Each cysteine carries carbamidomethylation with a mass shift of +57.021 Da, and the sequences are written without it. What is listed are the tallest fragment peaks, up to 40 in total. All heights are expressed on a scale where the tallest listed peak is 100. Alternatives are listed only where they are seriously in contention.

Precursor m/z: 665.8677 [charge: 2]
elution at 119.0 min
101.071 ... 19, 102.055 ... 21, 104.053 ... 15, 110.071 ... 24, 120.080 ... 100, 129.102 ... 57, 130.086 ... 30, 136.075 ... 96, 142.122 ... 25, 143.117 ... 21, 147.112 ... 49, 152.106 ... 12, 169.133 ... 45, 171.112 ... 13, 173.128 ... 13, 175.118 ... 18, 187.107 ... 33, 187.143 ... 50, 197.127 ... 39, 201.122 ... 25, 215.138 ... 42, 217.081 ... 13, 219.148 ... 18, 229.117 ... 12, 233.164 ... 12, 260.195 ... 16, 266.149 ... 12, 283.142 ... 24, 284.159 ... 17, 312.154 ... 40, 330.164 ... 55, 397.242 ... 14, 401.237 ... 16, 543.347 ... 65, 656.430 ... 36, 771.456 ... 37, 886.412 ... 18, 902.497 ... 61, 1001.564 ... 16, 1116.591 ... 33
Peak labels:
147.112,y(1)+
260.195,y(2)+
543.347,y(5)+
656.430,y(6)+
771.456,y(7)+
902.497,y(8)+
1001.564,y(9)+
1116.591,y(10)+
215.138,b(2)+
330.164,b(3)+
129.102,y(1)-H2O+
130.086,y(1)-NH3+
197.127,b(2)-H2O+
312.154,b(3)-H2O+
187.143,a(2)+
187.107,SV internal
201.122,DL-CO internal
217.081,TD internal
229.117,DL internal
266.149,PSV-H2O internal
284.159,PSV internal
397.242,LPSV internal
104.053,imm M
Candidate: LTDVMDLPSVIK
Assignment confidence: 99%
Calculated mass: 1329.7214 Da
Mass error: -0.4 ppm
Bonds covered: 8 of 11
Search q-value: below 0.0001
Organism: Sparus aurata
Observed mass: 1329.721 Da
Order not fixed by the main ion series: L1-T2, P8-V10

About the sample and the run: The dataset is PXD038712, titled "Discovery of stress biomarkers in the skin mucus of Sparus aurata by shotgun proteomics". The sample under study is from Sparus aurata. Sample conditions: material: skin mucus; treatment: hypoxia. Peptides were produced with trypsin as the protease. Which instrument? Q Exactive.